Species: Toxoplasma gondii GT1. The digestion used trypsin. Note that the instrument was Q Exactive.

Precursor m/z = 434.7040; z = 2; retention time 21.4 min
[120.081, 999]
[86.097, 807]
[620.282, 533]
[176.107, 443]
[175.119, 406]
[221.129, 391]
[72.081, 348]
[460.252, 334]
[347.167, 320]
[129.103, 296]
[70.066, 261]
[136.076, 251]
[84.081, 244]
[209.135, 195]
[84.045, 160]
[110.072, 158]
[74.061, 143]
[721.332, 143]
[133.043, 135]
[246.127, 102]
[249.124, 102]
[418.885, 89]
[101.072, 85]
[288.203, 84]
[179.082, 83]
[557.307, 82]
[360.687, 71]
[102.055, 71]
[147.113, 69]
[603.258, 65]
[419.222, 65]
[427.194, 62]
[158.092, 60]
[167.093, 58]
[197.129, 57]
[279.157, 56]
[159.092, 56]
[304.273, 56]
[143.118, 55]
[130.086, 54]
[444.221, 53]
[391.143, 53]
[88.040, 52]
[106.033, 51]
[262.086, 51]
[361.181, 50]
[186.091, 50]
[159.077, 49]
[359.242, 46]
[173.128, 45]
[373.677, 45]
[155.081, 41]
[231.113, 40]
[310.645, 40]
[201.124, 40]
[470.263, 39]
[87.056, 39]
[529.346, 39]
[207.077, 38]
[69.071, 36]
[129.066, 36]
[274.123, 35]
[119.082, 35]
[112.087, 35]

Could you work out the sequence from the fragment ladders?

A precursor at m/z 434.7040 with charge 2+ means a neutral mass of 867.393 Da.

y ions: C-terminus first, starting mass water plus a proton (19.018):
y1 175.119: +156.101 = R
y3 347.167: +172.048 = a gap that may be D + G (this step gives no order)
y4 460.252: +113.085 = L/I
y5 620.282: +160.030 = C(+57.02)
y6 721.332: +101.050 = T
Gap from the last y ion to MH+: 147.07 = F

Result: FTC[Carbamidomethyl]L<gap 172.048>R, incomplete where a mass is shown. Any L could be I.

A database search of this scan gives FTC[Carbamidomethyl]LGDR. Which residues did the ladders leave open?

GD accounts for the 172.048 gap (calc. 172.048).
Calculated mass 867.391 Da; observed 867.393 Da.

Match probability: 0.99
Fragment annotation:
120.081: imm. F
86.097: imm. L/I
620.282: y5
175.119: y1
221.129: a2
460.252: y4
347.167: y3
74.061: imm. T
721.332: y6
133.043: imm. C(cam)
246.127: int. C[Carbamidomethyl]L-CO
249.124: b2
603.258: y5-NH3
158.092: y1-NH3
391.143: b3-H2O
88.040: imm. D
262.086: int. TC[Carbamidomethyl]
231.113: b2-H2O
310.645: y5++
274.123: int. C[Carbamidomethyl]L
112.087: imm. R-NH3